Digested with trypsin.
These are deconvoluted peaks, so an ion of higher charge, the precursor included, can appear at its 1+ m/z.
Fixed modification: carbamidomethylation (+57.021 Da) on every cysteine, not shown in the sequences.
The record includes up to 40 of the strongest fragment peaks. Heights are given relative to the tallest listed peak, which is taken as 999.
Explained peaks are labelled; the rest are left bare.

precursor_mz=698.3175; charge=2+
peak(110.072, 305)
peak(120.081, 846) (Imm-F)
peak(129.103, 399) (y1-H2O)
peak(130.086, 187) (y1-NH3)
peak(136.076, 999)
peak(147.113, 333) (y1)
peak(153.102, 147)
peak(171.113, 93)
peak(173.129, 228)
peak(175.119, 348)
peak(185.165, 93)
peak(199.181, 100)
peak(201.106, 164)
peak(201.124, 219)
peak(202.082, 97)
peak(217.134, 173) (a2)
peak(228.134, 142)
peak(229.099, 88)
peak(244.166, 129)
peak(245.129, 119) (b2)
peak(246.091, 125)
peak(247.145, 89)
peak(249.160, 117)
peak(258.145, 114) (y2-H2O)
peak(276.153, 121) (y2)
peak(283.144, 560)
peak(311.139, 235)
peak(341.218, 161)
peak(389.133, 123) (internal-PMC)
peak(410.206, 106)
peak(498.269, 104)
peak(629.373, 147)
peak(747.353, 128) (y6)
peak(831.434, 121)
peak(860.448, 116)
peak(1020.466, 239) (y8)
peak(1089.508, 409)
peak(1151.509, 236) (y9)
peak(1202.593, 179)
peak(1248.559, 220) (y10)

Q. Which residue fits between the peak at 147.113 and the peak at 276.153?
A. Delta = 129.040; match: glutamate (E) (residue mass 129.043).

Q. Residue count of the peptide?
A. Peptide length = 11 residues.

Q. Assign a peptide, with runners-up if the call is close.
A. FPMCINDELEK
Reliability: 99%

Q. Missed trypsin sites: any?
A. There are none.

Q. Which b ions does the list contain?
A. b2.

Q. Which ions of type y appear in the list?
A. y1, y2, y6, y8, y9 and y10.